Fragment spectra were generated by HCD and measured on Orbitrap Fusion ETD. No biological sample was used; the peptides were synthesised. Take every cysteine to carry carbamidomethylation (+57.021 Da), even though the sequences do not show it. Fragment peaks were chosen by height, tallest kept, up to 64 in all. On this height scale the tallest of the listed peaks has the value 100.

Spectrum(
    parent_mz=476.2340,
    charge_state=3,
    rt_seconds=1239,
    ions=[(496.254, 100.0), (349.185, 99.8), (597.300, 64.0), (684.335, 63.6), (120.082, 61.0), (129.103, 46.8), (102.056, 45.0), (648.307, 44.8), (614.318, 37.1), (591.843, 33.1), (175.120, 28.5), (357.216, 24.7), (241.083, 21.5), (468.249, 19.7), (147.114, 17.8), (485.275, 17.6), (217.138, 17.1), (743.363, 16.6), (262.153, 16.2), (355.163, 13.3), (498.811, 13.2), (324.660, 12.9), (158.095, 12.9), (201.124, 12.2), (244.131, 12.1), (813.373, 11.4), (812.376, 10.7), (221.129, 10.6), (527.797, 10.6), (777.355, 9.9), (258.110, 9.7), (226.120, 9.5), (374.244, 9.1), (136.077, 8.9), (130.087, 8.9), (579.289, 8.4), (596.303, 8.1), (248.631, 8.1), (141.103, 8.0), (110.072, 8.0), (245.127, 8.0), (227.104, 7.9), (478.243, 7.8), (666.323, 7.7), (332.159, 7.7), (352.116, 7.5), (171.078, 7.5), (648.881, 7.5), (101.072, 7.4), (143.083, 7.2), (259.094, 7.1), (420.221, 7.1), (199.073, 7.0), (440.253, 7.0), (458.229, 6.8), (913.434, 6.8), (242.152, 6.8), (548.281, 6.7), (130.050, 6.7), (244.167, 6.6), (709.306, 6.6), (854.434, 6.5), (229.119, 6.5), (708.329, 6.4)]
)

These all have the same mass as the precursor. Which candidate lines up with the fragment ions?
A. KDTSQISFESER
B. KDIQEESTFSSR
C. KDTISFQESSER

B
A count of matched b and y ions gives 2 for A, 13 for B and 3 for C.

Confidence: firm, 99%
Fragment assignments: 101.072 immonium Q; 102.056 immonium E; 120.082 immonium F; 158.095 y1-NH3; 175.120 y1; 201.124 internal DI-CO; 226.120 b2-H2O; 227.104 b2-NH3; 229.119 internal DI; 241.083 internal EE-H2O; 242.152 internal IQ; 244.131 b2; 245.127 y2-NH3; 248.631 y4++; 258.110 internal QE; 259.094 internal EE; 262.153 y2; 332.159 y3-NH3; 349.185 y3; 357.216 b3; 468.249 b4-NH3; 478.243 y4-H2O; 485.275 b4; 496.254 y4; 579.289 y5-H2O; 596.303 b5-H2O; 597.300 y5; 614.318 b5; 666.323 y6-H2O; 684.335 y6; 743.363 b6; 812.376 b7-H2O; 813.373 y7; 913.434 b8-H2O